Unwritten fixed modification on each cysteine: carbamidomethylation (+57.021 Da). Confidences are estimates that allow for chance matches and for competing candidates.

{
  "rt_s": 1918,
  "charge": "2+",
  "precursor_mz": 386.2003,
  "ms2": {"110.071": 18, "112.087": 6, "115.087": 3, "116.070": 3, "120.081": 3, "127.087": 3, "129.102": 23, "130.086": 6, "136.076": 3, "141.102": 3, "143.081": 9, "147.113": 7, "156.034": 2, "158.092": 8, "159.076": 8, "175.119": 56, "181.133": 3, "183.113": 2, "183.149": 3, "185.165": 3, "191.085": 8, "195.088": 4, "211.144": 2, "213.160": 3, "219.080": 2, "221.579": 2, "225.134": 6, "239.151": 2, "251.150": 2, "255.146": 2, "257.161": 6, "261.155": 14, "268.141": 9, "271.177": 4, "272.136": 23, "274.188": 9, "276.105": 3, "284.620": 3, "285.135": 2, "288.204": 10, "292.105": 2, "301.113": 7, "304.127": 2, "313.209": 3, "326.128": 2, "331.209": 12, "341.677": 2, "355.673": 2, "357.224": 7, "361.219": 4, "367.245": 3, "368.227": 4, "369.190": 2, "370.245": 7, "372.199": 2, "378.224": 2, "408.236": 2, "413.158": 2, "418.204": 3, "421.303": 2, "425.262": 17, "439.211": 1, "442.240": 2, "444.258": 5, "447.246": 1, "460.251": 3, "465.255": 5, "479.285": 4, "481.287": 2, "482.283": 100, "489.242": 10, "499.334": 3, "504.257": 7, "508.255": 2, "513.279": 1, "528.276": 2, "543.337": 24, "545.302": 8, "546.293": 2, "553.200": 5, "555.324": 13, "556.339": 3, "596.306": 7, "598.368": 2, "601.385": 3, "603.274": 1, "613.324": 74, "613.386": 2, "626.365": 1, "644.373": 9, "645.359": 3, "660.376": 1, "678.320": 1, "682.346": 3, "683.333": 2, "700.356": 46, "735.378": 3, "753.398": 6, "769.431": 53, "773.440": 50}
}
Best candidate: ASMGHLR [99%]
Mods: none
Formula: C31H54N12O9S
Calculated mass: 770.3857 Da
Bonds covered: 6 of 6
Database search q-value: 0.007
Observed mass: 770.386 Da
Order not fixed by the main ion series: none
Ion assignments: 110.071 Imm-H | 112.087 Imm-R-17 | 158.092 y1-17 | 159.076 b2 | 175.119 y1 | 191.085 int. SM-28 | 195.088 int. GH | 219.080 int. SM | 251.150 int. HL | 271.177 y2-17 | 288.204 y2 | 326.128 int. MGH | 341.677 y6-18^2 | 408.236 y3-17 | 413.158 int. SMGH | 425.262 y3 | 439.211 int. MGHL | 465.255 y4-17 | 482.283 y4 | 613.324 y5 | 682.346 y6-18 | 683.333 y6-17 | 700.356 y6

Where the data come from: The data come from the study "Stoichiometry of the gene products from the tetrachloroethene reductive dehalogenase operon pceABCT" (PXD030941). The proteins were cleaved with trypsin. Measurements were performed with Orbitrap Exploris 480 as the instrument.